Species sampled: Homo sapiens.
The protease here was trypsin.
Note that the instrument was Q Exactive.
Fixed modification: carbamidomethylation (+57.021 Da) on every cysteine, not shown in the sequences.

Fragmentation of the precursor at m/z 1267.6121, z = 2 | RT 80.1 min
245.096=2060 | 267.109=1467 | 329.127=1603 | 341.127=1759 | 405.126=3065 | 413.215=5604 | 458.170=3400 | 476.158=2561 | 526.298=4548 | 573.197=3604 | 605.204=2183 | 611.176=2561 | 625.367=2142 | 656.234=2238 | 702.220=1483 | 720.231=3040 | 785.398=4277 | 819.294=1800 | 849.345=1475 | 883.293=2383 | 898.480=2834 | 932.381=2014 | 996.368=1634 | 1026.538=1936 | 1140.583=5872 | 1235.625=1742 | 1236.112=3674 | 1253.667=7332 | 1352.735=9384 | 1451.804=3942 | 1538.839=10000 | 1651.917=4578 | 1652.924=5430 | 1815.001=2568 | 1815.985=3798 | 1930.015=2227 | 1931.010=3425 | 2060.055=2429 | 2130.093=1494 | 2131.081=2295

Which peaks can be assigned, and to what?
{"413.215": "y3 +HEK", "526.298": "y4 +L", "625.367": "y5 +V", "785.398": "y6 +C", "898.480": "y7 +L", "1026.538": "y8 +Q", "1140.583": "y9 +N", "1253.667": "y10 +L", "1352.735": "y11 +V", "1451.804": "y12 +V", "1538.839": "y13 +S", "1651.917": "y14 +L", "1815.001": "y15 +Y", "1930.015": "y16 +D", "2130.093": "y18 +AE", "245.096": "b2 +M(ox)P", "405.126": "b3 +C", "476.158": "b4 +A", "605.204": "b5 +E", "720.231": "b6 +D", "883.293": "b7 +Y", "341.127": "b3-CH4SO", "656.234": "b6-CH4SO", "702.220": "b6-H2O", "819.294": "b7-CH4SO", "932.381": "b8-CH4SO", "267.109": "internal HE", "329.127": "internal PCA", "458.170": "internal PCAE", "573.197": "internal PCAED", "1652.924": "y14 13C", "1931.010": "y16 13C", "2131.081": "y18 13C"}

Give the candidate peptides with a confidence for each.
M(ox)PCAEDYLSVVLNQLCVLHEK, probability 99%

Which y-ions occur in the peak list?
y3, y4, y5, y6, y7, y8, y9, y10, y11, y12, y13, y14, y15, y16 and y18.

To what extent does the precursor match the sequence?
A theoretical m/z of 1267.6080 puts the error at +3.2 ppm.